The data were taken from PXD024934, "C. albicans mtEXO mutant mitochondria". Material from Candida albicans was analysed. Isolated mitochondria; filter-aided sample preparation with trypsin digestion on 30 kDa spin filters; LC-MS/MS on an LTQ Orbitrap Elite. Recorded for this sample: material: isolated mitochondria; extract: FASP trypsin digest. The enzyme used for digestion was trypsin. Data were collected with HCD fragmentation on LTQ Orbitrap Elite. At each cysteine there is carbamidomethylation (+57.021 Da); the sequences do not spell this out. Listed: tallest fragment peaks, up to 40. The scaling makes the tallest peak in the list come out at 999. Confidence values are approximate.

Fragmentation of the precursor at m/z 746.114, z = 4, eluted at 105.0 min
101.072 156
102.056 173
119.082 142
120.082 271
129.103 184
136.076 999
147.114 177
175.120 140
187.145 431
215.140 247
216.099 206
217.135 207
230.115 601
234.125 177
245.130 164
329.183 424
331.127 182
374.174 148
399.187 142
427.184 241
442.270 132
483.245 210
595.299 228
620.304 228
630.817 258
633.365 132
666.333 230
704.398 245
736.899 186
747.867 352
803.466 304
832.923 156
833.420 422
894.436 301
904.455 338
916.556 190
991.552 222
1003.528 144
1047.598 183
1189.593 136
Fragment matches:
ion	m/z
Y immonium	136.076
b2	230.115
b3	329.183
y8	833.420
y15^2+	747.867
y9	904.455
F immonium	120.082
y13^2+	630.817
y14^2+	666.333
y12^2+	595.299
y5	620.304
y4	483.245
internal PF-28	217.135
E immonium	102.056
internal PF	245.130
y17^2+	832.923
Q immonium	101.072
internal PFE	374.174
y10	1003.528
y1	175.120
y12	1189.593
b4	442.270
Possible sequences:
* TQVIADNDSPFEGLYAAGEVAGGVHGHNR [99%]
Mods: none; Molecular formula: C128H193N39O44; Calculated mass: 2980.4064 Da; Explained intensity: 61%; Bonds covered: 14 of 28; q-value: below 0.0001; Protein match: Fumarate reductase (OSM2, Q5AKX2); Residues: 429-457; Measured neutral mass: 2980.427 Da
Likely interfering peptide: QSDIMIVAGTLTNK, 2+, precursor 745.90. Ions: y1 147.114, b2 216.099, b3 331.127, y7 704.398, y8 803.466, y9 916.556, y10 1047.598